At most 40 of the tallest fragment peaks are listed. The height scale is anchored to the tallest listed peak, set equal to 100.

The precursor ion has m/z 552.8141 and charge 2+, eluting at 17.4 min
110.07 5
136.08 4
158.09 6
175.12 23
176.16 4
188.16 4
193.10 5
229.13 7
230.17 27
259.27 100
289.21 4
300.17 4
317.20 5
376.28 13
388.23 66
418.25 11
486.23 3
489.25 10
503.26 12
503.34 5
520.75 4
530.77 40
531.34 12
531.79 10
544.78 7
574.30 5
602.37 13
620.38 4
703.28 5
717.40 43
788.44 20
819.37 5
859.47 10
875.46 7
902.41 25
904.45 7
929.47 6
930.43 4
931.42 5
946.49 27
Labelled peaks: [(158.09, "y1-NH3"), (175.12, "y1"), (229.13, "y2-NH3"), (230.17, "whole tag"), (289.21, "a1"), (300.17, "y3-NH3"), (317.20, "b1"), (388.23, "y4"), (418.25, "b2"), (486.23, "y5-NH3"), (503.26, "y5"), (503.34, "a3"), (531.34, "b3"), (574.30, "y6"), (602.37, "b4"), (717.40, "b5"), (788.44, "b6"), (859.47, "b7")]
Assignment: [TMT6plex]-STIAN[Deamidated]AAAR 0.99
Mods: a TMT 6/10/11-plex tag on the N-terminus and deamidation on N5
Chemical formula: C43[13C]4H82N13[15N]O16
Bonds covered: 8 of 8
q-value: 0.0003
Organism: Bacillus subtilis
Observed mass: 1103.614 Da
Stretches of unproven order: none

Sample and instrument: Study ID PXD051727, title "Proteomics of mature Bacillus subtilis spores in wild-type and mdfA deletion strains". Species of origin: Bacillus subtilis PY79. The study asks how metabolic differentiation during sporulation, which depends on the mdfA (yjbA) gene, affects the proteome of mature Bacillus subtilis spores. Wild-type and mdfA deletion spores were labelled with two TMT10plex tags (129C and 130N), combined, and split into eight high-pH reversed-phase fractions. The enzyme used for digestion was trypsin. Instrument | Orbitrap Fusion.